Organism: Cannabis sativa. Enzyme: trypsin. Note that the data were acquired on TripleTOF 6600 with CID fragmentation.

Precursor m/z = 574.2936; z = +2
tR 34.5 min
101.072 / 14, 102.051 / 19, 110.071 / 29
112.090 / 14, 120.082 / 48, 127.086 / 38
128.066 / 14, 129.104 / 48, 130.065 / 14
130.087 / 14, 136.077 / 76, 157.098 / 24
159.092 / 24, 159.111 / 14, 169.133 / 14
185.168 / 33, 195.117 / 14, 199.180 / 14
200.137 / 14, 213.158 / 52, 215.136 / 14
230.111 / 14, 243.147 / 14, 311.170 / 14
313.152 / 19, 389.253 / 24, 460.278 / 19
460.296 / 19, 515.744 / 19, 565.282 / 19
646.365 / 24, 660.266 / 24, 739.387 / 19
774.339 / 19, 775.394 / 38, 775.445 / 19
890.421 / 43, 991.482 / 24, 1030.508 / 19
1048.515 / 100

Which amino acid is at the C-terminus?
Arginine, written R.

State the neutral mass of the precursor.
Neutral mass: 1146.573 Da; formula: (m/z − 1.00728) × 2.

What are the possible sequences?
VGTDEWALTR
Certainty: 0.99
Alternatives: -

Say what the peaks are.
1048.515 y9; 129.104 a2; 890.421 y7; 157.098 b2; 159.092 immonium W; 389.253 y3; 646.365 y5; 991.482 y8; 460.296 y4; 515.744 y9-H2O^2; 565.282 precursor-H2O^2; 1030.508 y9-H2O